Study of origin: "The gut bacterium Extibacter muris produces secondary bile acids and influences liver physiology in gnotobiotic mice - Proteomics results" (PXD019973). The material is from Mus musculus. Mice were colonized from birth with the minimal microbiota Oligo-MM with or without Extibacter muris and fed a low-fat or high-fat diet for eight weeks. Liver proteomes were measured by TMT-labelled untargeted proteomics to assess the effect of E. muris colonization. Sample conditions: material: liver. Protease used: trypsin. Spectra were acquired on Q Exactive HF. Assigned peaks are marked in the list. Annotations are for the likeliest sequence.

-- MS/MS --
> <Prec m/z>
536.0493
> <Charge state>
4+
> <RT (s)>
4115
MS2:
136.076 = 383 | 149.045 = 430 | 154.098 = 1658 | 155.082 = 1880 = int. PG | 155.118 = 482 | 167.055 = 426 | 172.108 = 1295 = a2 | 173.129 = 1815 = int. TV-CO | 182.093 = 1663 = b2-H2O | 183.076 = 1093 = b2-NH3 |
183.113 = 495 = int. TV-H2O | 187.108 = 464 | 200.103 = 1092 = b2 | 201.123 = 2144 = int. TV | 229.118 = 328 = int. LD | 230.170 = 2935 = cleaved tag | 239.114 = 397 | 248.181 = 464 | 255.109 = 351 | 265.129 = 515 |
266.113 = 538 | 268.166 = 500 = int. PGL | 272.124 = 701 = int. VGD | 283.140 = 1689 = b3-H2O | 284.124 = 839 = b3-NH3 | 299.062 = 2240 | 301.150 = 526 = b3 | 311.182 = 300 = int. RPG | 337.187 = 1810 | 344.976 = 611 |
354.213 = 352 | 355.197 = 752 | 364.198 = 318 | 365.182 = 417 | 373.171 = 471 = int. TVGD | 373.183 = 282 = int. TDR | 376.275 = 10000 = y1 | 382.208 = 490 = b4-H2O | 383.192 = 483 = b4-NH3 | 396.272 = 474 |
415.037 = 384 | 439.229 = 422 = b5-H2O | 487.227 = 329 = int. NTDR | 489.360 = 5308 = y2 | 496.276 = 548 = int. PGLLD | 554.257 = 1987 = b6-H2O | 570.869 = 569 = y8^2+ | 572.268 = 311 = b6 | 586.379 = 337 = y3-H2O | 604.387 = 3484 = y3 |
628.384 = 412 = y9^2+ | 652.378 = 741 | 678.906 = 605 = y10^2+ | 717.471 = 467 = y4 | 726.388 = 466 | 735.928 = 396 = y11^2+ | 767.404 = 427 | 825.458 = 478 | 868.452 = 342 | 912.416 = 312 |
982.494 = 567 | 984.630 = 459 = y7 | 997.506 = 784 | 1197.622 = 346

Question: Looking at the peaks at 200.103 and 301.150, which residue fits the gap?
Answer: The spacing of 101.047 matches threonine (T), whose residue mass is 101.048.

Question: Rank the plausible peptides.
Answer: QATVGDVNTDRPGLLDLK[TMT6plex] (near certain)

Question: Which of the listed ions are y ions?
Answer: y1, y2, y3, y4, y7, y8, y9, y10 and y11.

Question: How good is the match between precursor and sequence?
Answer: The theoretical value, m/z 536.0495, yields a relative error of -0.5 ppm.

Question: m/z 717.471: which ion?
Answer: The peak at m/z 717.471 belongs to y4, i.e. the last 4 residues (LDLK), charge 1+.

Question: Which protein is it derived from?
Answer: Acyl-CoA-binding protein (Dbi, P31786), residues 34 to 51.